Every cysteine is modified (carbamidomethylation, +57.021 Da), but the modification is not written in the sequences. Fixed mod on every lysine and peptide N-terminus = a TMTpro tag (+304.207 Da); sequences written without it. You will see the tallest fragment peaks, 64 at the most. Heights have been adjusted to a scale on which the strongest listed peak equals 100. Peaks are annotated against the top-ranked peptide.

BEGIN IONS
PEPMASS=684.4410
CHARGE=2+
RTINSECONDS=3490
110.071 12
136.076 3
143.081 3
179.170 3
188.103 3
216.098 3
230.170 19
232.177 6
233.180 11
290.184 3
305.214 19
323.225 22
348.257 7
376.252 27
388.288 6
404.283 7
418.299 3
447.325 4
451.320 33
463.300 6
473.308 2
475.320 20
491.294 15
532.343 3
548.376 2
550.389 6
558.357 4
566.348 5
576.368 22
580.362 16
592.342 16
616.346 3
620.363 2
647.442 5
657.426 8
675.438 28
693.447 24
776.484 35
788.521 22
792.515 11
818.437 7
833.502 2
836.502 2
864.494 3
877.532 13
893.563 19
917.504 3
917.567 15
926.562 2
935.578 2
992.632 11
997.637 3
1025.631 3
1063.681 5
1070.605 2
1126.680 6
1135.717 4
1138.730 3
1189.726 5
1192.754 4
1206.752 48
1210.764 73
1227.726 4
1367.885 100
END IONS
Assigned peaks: 451.32 is y1 | 580.36 is y2 | 693.45 is y3 | 792.52 is y4 | 893.56 is y5 | 992.63 is y6 | 376.25 is b1 | 475.32 is b2 | 576.37 is b3 | 675.44 is b4 | 788.52 is b5 | 917.57 is b6 | 558.36 is b3-H2O | 657.43 is b4-H2O | 348.26 is a1 | 447.33 is a2 | 548.38 is a3 | 647.44 is a4 | 1367.89 is parent | 305.21 is intact tag
Interpretation: AVTVLEK - firm
Modified residues: only the fixed ones
Precursor mass error: -0.5 ppm
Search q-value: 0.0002
Protein: Holocarboxylase synthetase (Hlcs, D4AA38)
Protein positions: 793-799
Stretches of unproven order: none

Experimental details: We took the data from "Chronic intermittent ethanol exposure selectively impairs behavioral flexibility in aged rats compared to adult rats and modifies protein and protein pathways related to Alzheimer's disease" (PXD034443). Organism: Rattus norvegicus. Experimental condition: material: hippocampus; time: aged (70 weeks old at start); tmt mix: ethanol gavage and water gavage rats; fraction: 9. Digest: trypsin. Mass spectrometer: Q Exactive HF.